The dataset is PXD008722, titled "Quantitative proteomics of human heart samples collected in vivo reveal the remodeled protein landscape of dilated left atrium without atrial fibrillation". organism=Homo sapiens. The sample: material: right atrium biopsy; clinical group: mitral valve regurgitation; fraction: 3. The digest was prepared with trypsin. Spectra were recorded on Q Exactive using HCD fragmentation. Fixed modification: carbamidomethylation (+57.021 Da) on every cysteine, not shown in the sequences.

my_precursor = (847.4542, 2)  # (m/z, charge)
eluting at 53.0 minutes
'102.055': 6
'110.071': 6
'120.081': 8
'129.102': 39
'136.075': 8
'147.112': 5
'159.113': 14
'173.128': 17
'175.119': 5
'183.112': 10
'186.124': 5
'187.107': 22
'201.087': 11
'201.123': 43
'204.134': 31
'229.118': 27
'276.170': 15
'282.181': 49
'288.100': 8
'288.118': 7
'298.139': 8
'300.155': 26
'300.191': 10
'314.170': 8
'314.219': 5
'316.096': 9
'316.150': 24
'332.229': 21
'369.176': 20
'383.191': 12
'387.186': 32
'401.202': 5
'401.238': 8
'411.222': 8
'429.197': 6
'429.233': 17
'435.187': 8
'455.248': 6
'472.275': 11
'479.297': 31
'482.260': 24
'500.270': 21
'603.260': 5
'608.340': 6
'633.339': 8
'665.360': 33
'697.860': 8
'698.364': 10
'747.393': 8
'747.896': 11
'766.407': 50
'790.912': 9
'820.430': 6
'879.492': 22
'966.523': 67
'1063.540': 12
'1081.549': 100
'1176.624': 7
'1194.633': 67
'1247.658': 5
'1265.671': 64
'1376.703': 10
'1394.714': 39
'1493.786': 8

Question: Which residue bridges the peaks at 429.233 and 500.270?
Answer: With a residue mass of 71.037, alanine (A) matches the gap of 71.037.

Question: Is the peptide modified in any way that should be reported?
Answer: Yes - deamidation on N7.

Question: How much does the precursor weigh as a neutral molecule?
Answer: The neutral mass is 1692.894 Da, from (m/z − 1.00728) × 2.

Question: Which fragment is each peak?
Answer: 102.055 imm(E), 120.081 imm(F), 129.102 y1-H2O+, 147.112 y1+, 173.128 a2+, 183.112 b2-H2O+, 186.124 y2-H2O+, 187.107 y2-NH3+, 201.087 int EA, 201.123 b2+, 204.134 y2+, 229.118 int VE, 276.170 int FK, 282.181 b3-H2O+, 288.118 int TGE, 298.139 int SVE-H2O, 300.155 int VEA, 300.191 b3+, 314.170 int EAL, 314.219 y3-H2O+, 316.150 int SVE, 332.229 y3+, 387.186 int SVEA, 401.202 int LTGE, 401.238 a4+, 411.222 b4-H2O+, 429.197 int EALN[Deamidated], 429.233 b4+, 435.187 int TGEF, 472.275 a5+, 479.297 y4+, 482.260 b5-H2O+, 500.270 b5+, 608.340 y5+, 633.339 y12++, 665.360 y6+, 697.860 y13++, 698.364 y13++ iso1, 747.393 y14++, 747.896 y14++ iso1, 766.407 y7+, 790.912 y15++, 879.492 y8+, 966.523 y9+, 1063.540 y10-H2O+, 1081.549 y10+, 1176.624 y11-H2O+, 1194.633 y11+, 1247.658 y12-H2O+, 1265.671 y12+, 1376.703 y13-H2O+, 1394.714 y13+, 1493.786 y14+

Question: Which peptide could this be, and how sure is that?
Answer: LSVEALN[Deamidated]SLTGEFKGK
Estimated probability: 99%
Also possible: none found

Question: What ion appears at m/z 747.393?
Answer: The peak at m/z 747.393 is the ion y14++, which here means the last 14 residues (VEALNSLTGEFKGK), charge 2+.

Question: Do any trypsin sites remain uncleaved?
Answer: Yes, 1; the enzyme did not cut after K14.

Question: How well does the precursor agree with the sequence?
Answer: Referenced to the computed m/z of 847.4540, the error is +0.3 ppm.

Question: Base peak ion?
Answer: The ion at m/z 1081.549 is y10+, corresponding to the last 10 residues (NSLTGEFKGK), charge 1+.